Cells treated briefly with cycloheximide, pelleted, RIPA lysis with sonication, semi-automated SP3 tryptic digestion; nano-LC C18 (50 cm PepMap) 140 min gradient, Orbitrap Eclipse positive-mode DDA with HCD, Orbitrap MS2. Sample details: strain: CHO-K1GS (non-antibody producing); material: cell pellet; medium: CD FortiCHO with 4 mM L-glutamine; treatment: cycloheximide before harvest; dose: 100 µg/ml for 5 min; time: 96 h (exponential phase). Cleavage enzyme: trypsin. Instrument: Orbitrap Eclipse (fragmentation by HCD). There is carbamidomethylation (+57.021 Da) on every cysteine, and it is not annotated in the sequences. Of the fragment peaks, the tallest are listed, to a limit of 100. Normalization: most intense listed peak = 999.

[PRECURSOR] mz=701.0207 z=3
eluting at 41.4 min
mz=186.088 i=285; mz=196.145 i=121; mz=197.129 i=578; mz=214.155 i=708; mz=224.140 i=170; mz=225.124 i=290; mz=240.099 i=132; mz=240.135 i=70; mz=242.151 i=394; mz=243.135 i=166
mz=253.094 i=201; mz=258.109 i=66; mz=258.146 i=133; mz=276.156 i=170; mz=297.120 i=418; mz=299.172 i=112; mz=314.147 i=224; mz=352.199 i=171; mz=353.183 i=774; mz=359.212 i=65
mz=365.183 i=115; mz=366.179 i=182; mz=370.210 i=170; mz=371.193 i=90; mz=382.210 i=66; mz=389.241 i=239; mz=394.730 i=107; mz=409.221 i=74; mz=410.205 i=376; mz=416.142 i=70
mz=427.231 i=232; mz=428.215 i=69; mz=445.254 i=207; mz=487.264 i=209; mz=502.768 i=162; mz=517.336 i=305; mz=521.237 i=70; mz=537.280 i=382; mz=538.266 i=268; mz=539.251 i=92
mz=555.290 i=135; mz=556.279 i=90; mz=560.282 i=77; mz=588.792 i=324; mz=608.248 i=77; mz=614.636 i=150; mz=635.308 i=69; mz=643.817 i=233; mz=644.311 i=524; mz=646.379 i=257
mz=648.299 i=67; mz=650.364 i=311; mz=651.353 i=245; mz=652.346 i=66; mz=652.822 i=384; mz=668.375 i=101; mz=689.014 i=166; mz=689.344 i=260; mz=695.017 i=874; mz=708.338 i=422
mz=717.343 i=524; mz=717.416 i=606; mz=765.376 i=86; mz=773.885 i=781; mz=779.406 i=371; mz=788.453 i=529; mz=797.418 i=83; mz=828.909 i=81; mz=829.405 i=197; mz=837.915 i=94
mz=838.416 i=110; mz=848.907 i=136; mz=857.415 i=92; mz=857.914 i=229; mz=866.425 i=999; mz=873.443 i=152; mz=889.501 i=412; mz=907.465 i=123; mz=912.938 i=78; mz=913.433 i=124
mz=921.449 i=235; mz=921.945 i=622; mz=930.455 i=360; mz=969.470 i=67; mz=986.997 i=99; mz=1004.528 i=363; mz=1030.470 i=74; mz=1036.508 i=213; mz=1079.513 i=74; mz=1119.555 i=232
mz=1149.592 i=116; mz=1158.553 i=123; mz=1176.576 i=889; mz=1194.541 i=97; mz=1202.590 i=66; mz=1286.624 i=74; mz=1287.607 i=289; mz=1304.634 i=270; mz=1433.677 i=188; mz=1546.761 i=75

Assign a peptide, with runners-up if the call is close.
QLQGQLEQGDDTAAEKLEK
Estimated probability: 99%

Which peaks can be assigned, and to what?
QG internal 186.09
a2 214.16
b2-H2O 224.14
b2-NH3 225.12
EQ-H2O internal 240.10
b2 242.15
LE internal 243.14
EQ internal 258.11
y2-H2O 258.15
y2 276.16
LQG internal 299.17
QGQ internal 314.15
b3-H2O 352.20
b3-NH3 353.18
y6²⁺ 359.21
b3 370.21
QLE internal 371.19
y3 389.24
y7²⁺ 394.73
b4-H2O 409.22
b4-NH3 410.21
QGDD internal 416.14
b4 427.23
GQLE internal 428.22
y8²⁺ 445.25
y9²⁺ 502.77
y4 517.34
b5-H2O 537.28
b5-NH3 538.27
b5 555.29
y10²⁺ 560.28
y11²⁺ 588.79
y12-H2O²⁺ 643.82
y12-NH3²⁺ 644.31
y5 646.38
b6-H2O 650.36
b6-NH3 651.35
y12²⁺ 652.82
b6 668.38
parent-H2O³⁺ 695.02
y13-H2O²⁺ 708.34
y13²⁺ 717.34
y6 717.42
y14-NH3²⁺ 765.38
y14²⁺ 773.89
b7-H2O 779.41
y7 788.45
b7 797.42
y15-H2O²⁺ 828.91
y15-NH3²⁺ 829.41
y15²⁺ 837.92
y15²⁺+i 838.42
y16-H2O²⁺ 857.42
y16-NH3²⁺ 857.91
y16²⁺ 866.43
y8 889.50
b8-H2O 907.47
y17-H2O²⁺ 921.45
y17-NH3²⁺ 921.95
y17²⁺ 930.46
b18-NH3²⁺ 969.47
y18²⁺ 987.00
y9 1004.53
b10-H2O 1079.51
y10 1119.56
y11 1176.58
b11-H2O 1194.54
y12-H2O 1286.62
y12-NH3 1287.61
y12 1304.63
y13 1433.68
y14 1546.76

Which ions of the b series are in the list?
b2, b3, b4, b5, b6 and b7.

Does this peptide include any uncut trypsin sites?
Count: 1. Location: after K16.